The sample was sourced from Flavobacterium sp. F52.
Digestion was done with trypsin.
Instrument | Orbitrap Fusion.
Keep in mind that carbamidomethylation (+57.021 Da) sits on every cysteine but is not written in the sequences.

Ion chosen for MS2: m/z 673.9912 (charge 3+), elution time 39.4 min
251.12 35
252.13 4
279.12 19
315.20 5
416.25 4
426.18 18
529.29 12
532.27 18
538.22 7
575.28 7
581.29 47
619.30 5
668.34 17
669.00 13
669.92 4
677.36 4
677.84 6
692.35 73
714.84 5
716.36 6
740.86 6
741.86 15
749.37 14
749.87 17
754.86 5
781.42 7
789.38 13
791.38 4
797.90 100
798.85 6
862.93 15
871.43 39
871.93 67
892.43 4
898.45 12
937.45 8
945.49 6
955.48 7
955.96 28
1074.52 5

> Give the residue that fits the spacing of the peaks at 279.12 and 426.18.
Measured gap 147.06 versus residue mass 147.07: a match to phenylalanine (F).

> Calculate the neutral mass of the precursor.
2018.952 Da, found by subtracting 1.00728 from the m/z and multiplying the difference by 3.

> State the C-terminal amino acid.
The residue is lysine (K).

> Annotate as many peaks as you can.
y_3 = 315.20, y_4 = 416.25, y_6 = 668.34, y_7 = 781.42, y_9^2+ = 529.29, y_12^2+ = 692.35, y_13^2+ = 749.37, y_14^2+ = 797.90, y_14^3+ = 532.27, y_15^2+ = 871.43, y_15^3+ = 581.29, b_2 = 279.12, b_3 = 426.18, y_13-17^2+ = 740.86, y_14-17^2+ = 789.38, a_2 = 251.12, internal-PNPND = 538.22, internal-PNDIYL = 716.36, y_13^2+ isotope = 749.87, y_15^2+ isotope = 871.93

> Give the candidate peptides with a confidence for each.
FMFPNPNDIYLHDTPAK
Confidence: almost certain, 99%